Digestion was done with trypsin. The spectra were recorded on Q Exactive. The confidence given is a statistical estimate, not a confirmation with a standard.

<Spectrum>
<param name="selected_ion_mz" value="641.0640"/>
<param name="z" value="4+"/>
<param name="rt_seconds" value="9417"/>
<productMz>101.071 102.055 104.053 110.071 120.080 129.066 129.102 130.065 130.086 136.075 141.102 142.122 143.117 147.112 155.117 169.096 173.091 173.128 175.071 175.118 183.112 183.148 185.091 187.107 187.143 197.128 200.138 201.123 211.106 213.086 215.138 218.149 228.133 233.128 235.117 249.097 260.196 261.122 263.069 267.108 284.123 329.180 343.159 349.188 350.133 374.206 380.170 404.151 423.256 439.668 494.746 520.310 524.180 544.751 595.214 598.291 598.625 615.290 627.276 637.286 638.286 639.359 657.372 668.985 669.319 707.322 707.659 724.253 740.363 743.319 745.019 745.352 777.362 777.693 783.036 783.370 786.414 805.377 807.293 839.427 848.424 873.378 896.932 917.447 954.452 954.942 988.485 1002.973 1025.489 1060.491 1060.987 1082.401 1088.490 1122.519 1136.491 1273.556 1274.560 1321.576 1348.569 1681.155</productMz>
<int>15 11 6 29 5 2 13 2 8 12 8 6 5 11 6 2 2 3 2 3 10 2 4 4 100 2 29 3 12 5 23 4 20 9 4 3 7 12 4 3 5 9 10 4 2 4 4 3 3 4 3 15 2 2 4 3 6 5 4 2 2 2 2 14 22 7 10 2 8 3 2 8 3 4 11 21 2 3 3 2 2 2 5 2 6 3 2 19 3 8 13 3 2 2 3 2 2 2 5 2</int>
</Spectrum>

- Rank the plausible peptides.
    TLNLDPDYRPTASEAMEHPYLK | almost certain, 99%

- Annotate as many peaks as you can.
  immonium E: 102.06
immonium M: 104.05
immonium H: 110.07
y1-H2O: 129.10
y1-NH3: 130.09
immonium Y: 136.08
y1: 147.11
internal-TA: 173.09
internal-DP-CO: 185.09
a2: 187.14
b2-H2O: 197.13
internal-LN-CO: 200.14
internal-DP: 213.09
b2: 215.14
internal-LN: 228.13
internal-PY-CO: 233.13
internal-HP: 235.12
internal-EH-H2O: 249.10
y2: 260.20
internal-PY: 261.12
internal-EH: 267.11
b3: 329.18
internal-NLD: 343.16
internal-PYL: 374.21
y3: 423.26
y8 2+: 494.75
y4: 520.31
y15 3+: 598.29
y15 3+ 13C: 598.63
y5: 657.37
y17 3+: 668.99
y17 3+ 13C: 669.32
y18 3+: 707.32
y18 3+ 13C: 707.66
y19 3+: 745.02
y20 3+: 783.04
y20 3+ 13C: 783.37
y6: 786.41
y15 2+: 896.93
y7: 917.45
y16 2+: 954.45
y8: 988.49
y17 2+: 1002.97
y18 2+: 1060.49
b19-H2O 2+: 1060.99

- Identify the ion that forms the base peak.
  m/z 187.143 is a2: the first 2 residues (TL), charge 1+, minus CO.